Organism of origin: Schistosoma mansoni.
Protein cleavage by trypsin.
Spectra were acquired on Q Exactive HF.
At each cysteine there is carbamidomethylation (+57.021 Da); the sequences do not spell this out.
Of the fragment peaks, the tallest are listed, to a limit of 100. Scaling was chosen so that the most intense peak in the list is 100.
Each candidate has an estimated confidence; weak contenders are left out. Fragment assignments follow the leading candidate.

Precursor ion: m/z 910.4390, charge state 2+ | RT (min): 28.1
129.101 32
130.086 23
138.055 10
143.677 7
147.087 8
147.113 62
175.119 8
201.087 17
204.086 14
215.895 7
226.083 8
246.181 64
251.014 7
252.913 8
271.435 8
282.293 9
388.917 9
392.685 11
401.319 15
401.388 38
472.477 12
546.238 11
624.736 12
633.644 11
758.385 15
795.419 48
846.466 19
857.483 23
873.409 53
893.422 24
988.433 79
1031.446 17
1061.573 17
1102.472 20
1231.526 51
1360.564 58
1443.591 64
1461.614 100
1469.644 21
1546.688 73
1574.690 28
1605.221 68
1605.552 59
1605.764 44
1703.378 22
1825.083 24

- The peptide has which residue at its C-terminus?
  K (lysine).

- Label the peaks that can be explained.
  129.10 = y1-H2O, 130.09 = y1-NH3, 147.11 = y1, 201.09 = b2, 246.18 = y2, 758.39 = b7, 873.41 = b8, 988.43 = b9, 1102.47 = b10, 1231.53 = b11, 1360.56 = b12, 1443.59 = b13-H2O, 1461.61 = b13, 1574.69 = b14

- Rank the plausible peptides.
  1. AETSNRVDDNEETIVK	99%